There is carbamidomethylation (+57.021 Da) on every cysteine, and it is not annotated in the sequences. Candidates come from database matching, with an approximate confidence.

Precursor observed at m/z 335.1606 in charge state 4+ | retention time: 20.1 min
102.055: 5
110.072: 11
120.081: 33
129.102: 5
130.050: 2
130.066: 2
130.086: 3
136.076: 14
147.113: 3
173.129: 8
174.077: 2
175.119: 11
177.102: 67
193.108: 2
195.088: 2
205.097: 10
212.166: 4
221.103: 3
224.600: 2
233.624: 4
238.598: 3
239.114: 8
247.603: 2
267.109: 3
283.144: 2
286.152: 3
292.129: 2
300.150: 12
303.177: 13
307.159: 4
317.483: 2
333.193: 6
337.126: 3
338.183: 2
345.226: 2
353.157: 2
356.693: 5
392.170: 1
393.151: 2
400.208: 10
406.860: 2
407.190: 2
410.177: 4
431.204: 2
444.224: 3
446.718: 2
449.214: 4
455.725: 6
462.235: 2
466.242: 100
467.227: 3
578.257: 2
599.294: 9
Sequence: THNGESLHEWK
Estimated probability: 0.99
Mods: none
Elemental formula: C58H84N18O19
Calculated mass: 1336.6160 Da
Precursor error: -2.0 ppm
Taxon: Homo sapiens
Observed mass: 1336.613 Da
Order not shown by the fragments: T1-H2
Peak assignments: 102.055 (E immonium), 110.072 (H immonium), 129.102 (y1-H2O), 130.086 (y1-NH3), 147.113 (y1), 221.103 (b2-H2O), 239.114 (b2), 300.150 (y4^2+), 333.193 (y2), 338.183 (internal-SLH), 353.157 (b3), 356.693 (y5^2+), 392.170 (b4-H2O), 393.151 (b4-NH3), 400.208 (y6^2+), 410.177 (b4), 444.224 (y3-H2O), 455.725 (y7-H2O^2+), 462.235 (y3), 467.227 (internal-ESLH), 599.294 (y4)

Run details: The sample analysed here came from Homo sapiens. Enzyme: trypsin. Fragment ions were generated by HCD.